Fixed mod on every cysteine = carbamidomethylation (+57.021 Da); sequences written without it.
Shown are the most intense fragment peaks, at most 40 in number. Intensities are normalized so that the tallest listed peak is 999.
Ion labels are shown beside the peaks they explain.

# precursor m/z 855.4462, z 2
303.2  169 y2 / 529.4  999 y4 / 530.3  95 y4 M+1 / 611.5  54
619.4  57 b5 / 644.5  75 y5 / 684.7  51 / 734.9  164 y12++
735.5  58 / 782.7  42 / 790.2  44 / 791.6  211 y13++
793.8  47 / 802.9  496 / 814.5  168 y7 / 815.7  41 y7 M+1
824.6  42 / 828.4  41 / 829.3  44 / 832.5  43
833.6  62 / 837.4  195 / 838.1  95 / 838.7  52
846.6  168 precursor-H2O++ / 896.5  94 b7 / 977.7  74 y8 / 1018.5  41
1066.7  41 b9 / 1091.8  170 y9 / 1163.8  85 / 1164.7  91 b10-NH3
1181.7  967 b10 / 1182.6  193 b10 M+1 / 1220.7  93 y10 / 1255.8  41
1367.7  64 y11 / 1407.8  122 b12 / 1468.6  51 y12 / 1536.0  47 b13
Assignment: KLTFENYGLDPEKR - high
Mods: none; Elemental formula: C77H120N20O24; Mass error: -0.3 ppm; Cleavages seen: 11 of 13; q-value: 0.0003; From protein: Transketolase (tkt, P66962); Position in protein: 271-284; Measured neutral mass: 1708.878 Da; Order not fixed by the main ion series: G8-L9, P11-E12

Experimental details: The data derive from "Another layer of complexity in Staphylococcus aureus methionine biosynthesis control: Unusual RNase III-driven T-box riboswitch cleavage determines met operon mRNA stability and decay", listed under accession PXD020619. Source organism: Staphylococcus aureus subsp. aureus str. Newman. Enzyme used for proteolysis: trypsin. Method used for fragmentation: CID. The fragment scans are low resolution (about ±0.5 m/z).